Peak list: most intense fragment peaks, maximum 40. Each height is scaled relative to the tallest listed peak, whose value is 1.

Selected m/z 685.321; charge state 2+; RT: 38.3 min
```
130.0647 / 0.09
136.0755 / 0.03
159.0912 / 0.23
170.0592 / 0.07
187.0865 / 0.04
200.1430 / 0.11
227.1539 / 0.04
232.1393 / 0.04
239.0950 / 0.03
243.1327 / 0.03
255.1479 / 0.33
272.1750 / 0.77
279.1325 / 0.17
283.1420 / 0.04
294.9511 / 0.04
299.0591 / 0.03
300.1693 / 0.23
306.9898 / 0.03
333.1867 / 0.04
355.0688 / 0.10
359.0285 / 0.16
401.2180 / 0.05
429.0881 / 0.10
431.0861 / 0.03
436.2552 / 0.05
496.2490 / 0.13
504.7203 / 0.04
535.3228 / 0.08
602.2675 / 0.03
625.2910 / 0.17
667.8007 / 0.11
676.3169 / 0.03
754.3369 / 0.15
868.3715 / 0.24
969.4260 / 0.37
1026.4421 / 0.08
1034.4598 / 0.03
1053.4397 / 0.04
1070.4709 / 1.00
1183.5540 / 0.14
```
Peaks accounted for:
  232.1393 y2 +GR
  333.1867 y3 +T
  496.2490 y4 +Y
  625.2910 y5 +E
  754.3369 y6 +E
  868.3715 y7 +N
  969.4260 y8 +T
  1070.4709 y9 +T
  1183.5540 y10 +L
  300.1693 b2 +WL
  401.2180 b3 +T
  1053.4397 y9-NH3
  272.1750 a2
  676.3169 precursor-H2O 2+
  136.0755 Imm-Y
  159.0912 Imm-W
Proposed sequence: WLTTNEEYTGR, high
Modified residues: none | Molecular formula: C60H88N16O21 | Calculated monoisotopic mass: 1368.6310 Da | Cleavages seen: 9 of 10 | Neutral mass: 1368.627 Da | Stretches of unproven order: G10-R11

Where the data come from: Sample: Homo sapiens. Proteins were digested with trypsin. The peptide ions were fragmented by HCD.